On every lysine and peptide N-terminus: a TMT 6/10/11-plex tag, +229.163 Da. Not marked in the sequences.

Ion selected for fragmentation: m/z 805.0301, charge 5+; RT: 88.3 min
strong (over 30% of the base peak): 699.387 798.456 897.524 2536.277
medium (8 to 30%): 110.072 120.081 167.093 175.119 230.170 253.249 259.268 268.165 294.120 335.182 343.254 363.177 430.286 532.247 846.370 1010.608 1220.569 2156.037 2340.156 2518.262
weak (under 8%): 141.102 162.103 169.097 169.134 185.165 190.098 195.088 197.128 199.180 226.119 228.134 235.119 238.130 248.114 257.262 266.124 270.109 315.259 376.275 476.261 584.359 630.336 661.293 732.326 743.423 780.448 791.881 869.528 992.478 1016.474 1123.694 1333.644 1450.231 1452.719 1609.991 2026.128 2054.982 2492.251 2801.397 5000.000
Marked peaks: none
Rank 1: unassigned
Measured neutral mass: 4020.114 Da

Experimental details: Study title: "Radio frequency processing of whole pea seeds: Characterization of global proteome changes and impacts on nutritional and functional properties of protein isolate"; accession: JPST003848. The sample derives from Lathyrus oleraceus subsp. oleraceus. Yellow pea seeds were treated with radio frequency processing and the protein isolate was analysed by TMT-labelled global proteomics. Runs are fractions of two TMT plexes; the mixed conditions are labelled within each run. Sample conditions: material: seed protein isolate. Proteins were digested with trypsin. Spectra from Q Exactive.